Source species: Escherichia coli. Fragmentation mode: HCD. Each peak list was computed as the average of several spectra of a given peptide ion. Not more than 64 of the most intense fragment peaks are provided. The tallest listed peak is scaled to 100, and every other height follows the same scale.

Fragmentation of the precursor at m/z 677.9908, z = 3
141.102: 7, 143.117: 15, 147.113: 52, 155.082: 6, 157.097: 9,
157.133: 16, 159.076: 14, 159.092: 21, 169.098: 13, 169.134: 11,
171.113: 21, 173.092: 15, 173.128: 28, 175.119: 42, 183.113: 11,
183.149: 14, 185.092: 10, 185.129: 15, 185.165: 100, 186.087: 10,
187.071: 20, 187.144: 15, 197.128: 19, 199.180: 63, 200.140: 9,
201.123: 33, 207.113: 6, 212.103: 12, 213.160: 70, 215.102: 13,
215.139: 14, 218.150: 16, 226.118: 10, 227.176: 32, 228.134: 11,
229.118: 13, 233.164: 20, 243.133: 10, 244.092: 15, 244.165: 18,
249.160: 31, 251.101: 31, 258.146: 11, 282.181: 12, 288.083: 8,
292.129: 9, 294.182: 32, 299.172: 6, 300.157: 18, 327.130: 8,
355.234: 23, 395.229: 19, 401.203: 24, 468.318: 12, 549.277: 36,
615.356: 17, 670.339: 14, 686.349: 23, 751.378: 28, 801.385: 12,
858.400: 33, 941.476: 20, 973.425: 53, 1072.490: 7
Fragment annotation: 147.113 y1 +K | 294.182 y2 +F | 395.229 y3 +T | 686.349 y5 +YQ | 801.385 y6 +D | 858.400 y7 +G | 973.425 y8 +D | 1072.490 y9 +V | 227.176 b2 +LI | 355.234 b3 +Q | 468.318 b4 +L | 615.356 b5 +M(+15.99) | 199.180 a2 | 288.083 internal-DGD
Assignment: LIQLM(+15.99)N(+0.98)ETVDGDYQTFK
Certainty: 99%
Mods: oxidation on M5 and deamidation on N6; Monoisotopic mass: 2030.9507 Da; Share of listed intensity explained: 29%; Bond coverage: 12 of 16; From protein: Pyruvate dehydrogenase E1 component (aceE, P0AFG8); Protein positions: 311-327